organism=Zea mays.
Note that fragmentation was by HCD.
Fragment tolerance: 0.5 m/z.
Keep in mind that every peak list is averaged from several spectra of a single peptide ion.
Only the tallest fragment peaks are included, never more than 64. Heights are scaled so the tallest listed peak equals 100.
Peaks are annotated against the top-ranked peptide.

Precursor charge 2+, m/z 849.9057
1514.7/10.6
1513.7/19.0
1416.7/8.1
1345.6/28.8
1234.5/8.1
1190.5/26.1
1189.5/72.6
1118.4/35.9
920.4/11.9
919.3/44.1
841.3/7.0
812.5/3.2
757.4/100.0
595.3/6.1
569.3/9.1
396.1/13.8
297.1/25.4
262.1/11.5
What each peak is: y12^2 (595.3), y16^2 (757.4), y17-H2O^2 (812.5), y9 (919.3), y9+i (920.4), y11 (1118.4), y12 (1189.5), y12+i (1190.5), y14 (1345.6), y15 (1416.7), y16 (1513.7), y16+i (1514.7)
Putative peptide: GQPAGVAQAGGEEGDSIR - highly likely
Modified residues: none
Chemical formula: C68H111N23O28
Order not shown by the fragments: G1-Q2, G5-V6, Q8-A9, G10-R18